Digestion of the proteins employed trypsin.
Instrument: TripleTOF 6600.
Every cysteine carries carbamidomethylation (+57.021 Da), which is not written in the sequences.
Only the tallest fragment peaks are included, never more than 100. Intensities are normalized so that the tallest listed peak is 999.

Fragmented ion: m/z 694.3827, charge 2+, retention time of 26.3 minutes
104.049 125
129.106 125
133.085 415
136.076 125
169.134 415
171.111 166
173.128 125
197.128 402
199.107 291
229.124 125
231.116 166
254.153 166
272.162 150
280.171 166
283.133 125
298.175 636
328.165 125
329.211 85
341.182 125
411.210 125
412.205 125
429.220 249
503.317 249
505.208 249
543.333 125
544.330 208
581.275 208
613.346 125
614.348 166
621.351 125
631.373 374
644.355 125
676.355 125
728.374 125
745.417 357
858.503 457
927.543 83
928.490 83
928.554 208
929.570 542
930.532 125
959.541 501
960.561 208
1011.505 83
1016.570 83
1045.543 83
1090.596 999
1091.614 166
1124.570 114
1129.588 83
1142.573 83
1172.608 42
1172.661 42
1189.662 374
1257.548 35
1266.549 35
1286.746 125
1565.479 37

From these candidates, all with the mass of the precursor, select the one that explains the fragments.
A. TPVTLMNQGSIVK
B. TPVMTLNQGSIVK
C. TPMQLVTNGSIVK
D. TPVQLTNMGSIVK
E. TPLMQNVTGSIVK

Answer: B, TPVMTLNQGSIVK.

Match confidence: 0.99
Labelled peaks: int(PV-CO) = 169.134 | a2 = 171.111 | int(PV) = 197.128 | b2 = 199.107 | int(VM) = 231.116 | b3-H2O = 280.171 | b3 = 298.175 | b4-H2O = 411.210 | b4 = 429.220 | y5 = 503.317 | y6-NH3 = 614.348 | y6 = 631.373 | y7 = 745.417 | y8 = 858.503 | y9 = 959.541 | b10-H2O = 1011.505 | y10 = 1090.596 | b11-H2O = 1124.570 | b11 = 1142.573 | y11 = 1189.662